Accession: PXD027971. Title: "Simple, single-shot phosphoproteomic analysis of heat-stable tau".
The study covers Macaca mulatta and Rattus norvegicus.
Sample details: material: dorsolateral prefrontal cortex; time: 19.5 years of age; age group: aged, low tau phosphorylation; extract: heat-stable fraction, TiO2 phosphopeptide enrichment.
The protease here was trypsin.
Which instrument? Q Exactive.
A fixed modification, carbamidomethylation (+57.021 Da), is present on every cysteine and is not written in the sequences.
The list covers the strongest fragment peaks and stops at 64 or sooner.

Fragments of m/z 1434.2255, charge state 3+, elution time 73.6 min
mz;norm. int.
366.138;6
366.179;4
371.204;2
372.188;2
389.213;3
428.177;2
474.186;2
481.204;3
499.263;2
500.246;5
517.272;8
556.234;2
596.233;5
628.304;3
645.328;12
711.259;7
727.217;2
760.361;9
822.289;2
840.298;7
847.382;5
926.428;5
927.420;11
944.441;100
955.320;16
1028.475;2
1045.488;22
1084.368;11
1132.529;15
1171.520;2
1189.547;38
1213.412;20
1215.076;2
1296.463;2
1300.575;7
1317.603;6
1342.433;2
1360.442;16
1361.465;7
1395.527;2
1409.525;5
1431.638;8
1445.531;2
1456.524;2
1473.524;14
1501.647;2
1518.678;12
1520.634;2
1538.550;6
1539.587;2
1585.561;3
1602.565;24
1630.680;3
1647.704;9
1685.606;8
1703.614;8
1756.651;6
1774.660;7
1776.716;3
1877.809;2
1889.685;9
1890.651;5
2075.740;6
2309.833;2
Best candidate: DLHDDDEDEEM[+15.9949]LETADGESM[+15.9949]NTEESNQGSTPSDQQQNK
Estimated probability: 0.99
Calculated monoisotopic mass: 4299.6572 Da
Precursor error: -0.6 ppm
Matched intensity: 92%
Bonds covered: 30 of 37
From protein: Protein phosphatase 1 regulatory inhibitor subunit 2 (PPP1R2, F6T1H7)
Position in protein: 164-201
Protein's organism: Macaca mulatta
Neutral mass: 4299.655 Da
Ion assignments: {"y8": 944.441, "y11": 1189.547, "b13": 1602.565, "y9": 1045.488, "b10": 1213.412, "b11": 1360.442, "b8": 955.320, "y10": 1132.529, "b12": 1473.524, "y14": 1518.678, "y5": 645.328, "b9": 1084.368, "y8-NH3": 927.420, "b16": 1889.685, "y6": 760.361, "y15": 1647.704, "b14": 1703.614, "b14-H2O": 1685.606, "y4": 517.272, "y13": 1431.638, "b6": 711.259, "b7": 840.298, "b15": 1774.660, "y12-NH3": 1300.575, "b18": 2075.740, "y12": 1317.603, "b15-H2O": 1756.651, "y4-NH3": 500.246, "y8-H2O": 926.428, "y7": 847.382, "b12-CH4SO": 1409.525, "b5": 596.233, "b3": 366.179, "y5-NH3": 628.304, "y15-NH3": 1630.680, "y3": 389.213, "b4": 481.204, "y9-NH3": 1028.475, "y17": 1877.809, "y3-NH3": 372.188, "y3-H2O": 371.204, "y11-H2O": 1171.520, "b7-H2O": 822.289, "int(NTEE)": 474.186, "b11-H2O": 1342.433, "y14-NH3": 1501.647, "int(PSDQ)": 428.177, "b20": 2309.833, "a12": 1445.531, "y4-H2O": 499.263, "int(PSDQQ)": 556.234}